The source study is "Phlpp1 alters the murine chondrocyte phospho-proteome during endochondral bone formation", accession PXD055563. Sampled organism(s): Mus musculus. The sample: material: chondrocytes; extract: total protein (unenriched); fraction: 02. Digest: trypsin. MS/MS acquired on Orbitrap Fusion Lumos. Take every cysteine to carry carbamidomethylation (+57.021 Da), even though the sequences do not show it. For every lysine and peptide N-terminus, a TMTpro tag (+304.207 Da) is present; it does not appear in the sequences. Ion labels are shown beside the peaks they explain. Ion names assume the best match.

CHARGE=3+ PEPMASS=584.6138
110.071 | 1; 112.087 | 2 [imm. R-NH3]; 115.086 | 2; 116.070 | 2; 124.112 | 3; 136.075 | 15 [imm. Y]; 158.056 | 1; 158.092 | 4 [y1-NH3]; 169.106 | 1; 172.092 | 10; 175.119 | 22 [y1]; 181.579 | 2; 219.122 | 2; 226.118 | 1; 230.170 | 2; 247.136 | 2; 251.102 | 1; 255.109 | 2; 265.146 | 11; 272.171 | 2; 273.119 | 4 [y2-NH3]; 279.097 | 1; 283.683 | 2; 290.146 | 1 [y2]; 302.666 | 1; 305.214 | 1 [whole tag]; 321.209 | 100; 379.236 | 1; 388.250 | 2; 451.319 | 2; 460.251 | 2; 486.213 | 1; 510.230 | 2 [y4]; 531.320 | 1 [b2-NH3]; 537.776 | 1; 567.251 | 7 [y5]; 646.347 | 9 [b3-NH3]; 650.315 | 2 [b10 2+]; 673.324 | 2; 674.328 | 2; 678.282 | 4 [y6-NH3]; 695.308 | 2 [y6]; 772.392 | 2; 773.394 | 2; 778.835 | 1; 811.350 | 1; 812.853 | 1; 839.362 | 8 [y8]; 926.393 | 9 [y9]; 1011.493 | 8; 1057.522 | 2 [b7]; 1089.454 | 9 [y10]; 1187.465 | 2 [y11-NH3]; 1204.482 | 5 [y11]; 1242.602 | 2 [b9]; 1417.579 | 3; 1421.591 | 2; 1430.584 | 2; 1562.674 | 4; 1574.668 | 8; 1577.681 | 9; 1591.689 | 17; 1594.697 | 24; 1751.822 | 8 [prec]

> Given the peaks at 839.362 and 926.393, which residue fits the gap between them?
It works out to 87.031, which fits serine (S) (residue mass 87.032).

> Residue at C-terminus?
Arginine, written R.

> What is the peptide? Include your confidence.
1. SRDYSGSQGGYDR | 0.99

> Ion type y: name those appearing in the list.
y1, y2, y4, y5, y6, y8, y9, y10 and y11.

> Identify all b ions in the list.
b7, b9 and b10.

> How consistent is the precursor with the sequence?
Computed m/z 584.6138, giving 0.0 ppm error.